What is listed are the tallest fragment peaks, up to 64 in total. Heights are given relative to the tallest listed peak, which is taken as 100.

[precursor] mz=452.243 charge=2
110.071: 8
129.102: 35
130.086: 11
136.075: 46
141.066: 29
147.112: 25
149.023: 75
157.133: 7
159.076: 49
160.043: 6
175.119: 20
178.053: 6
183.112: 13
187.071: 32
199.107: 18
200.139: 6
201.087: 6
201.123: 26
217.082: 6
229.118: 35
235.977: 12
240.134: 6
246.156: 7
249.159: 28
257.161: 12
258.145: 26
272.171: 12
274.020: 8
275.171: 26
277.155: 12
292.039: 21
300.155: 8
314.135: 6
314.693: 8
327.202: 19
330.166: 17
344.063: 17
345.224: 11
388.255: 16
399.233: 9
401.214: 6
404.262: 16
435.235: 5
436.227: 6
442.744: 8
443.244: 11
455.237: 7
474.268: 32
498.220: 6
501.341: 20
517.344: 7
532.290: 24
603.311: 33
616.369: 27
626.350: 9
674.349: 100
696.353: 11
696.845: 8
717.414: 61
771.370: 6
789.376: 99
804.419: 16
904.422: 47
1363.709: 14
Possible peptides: {"GETDLIQK": 0.99}
Modifications: none
Chemical formula: C38H66N10O15
Theoretical neutral mass: 902.4709 Da
Organism: Homo sapiens
Neutral mass: 902.471 Da
Stretches of unproven order: G1-E2
Fragment matches:
129.10: y1-18
130.09: y1-17
147.11: y1
159.08: a2
187.07: b2
257.16: y2-18
258.15: y2-17
275.17: y2
330.17: int(TDL)
388.26: y3
498.22: b5-18
501.34: y4
616.37: y5
717.41: y6

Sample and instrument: This one is from Homo sapiens. Full-length cDNA long-read sequencing of lung adenocarcinoma cell lines was used to catalogue aberrant splicing isoforms and potential neoantigens. Shotgun proteomics of 11 non-small cell lung cancer cell lines, searched against cell-line-specific isoform databases, validated translation of isoform-specific peptides. The sample: material: cultured cells; health: non-small cell lung cancer; strain: VMRC-LCD; extract: tryptic peptides, SCX-StageTip fractionated. The protease used was trypsin. Recorded on Orbitrap Fusion Lumos.